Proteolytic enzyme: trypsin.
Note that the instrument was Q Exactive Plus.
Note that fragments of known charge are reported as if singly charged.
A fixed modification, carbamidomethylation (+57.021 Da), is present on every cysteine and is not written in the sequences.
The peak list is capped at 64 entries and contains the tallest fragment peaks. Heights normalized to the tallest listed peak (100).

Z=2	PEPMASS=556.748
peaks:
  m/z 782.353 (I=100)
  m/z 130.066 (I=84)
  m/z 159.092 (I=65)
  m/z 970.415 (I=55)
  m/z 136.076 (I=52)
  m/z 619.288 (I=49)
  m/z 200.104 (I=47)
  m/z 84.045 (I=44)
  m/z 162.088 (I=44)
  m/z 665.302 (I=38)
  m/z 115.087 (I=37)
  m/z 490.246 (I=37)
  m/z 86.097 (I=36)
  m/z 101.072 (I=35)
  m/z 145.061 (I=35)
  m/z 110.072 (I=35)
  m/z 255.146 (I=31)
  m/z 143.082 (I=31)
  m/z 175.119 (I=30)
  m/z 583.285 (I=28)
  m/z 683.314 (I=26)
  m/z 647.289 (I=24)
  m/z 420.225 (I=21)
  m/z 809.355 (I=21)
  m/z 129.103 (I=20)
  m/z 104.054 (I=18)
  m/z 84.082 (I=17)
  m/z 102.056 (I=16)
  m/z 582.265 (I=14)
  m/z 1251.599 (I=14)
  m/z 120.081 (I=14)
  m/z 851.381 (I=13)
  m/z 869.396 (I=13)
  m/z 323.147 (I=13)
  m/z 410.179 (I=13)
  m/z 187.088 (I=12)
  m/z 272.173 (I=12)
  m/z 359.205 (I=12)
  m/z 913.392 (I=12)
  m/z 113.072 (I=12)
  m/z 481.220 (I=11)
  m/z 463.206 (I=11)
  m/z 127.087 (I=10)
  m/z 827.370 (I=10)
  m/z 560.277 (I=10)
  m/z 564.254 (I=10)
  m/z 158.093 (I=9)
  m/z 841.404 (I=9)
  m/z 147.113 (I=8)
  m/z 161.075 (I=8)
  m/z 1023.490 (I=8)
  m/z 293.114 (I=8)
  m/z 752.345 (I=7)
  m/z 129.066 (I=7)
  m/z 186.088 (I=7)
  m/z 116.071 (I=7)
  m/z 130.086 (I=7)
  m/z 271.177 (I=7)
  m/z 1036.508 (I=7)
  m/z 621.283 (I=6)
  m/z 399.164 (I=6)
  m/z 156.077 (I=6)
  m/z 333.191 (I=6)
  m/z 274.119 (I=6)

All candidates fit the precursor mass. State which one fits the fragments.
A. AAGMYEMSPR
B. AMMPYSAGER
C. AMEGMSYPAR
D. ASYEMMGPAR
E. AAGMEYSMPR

A
The matched b and y ions number 10 for A, 1 for B, 1 for C, 1 for D and 8 for E.

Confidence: 99%
Assigned peaks:
* 84.045 = imm. E-H2O
* 102.056 = imm. E
* 104.054 = imm. M
* 115.087 = a2
* 136.076 = imm. Y
* 143.082 = b2
* 158.093 = y1-NH3
* 175.119 = y1
* 200.104 = b3
* 255.146 = y2-NH3
* 272.173 = y2
* 359.205 = y3
* 490.246 = y4
* 619.288 = y5
* 782.353 = y6
* 913.392 = y7
* 970.415 = y8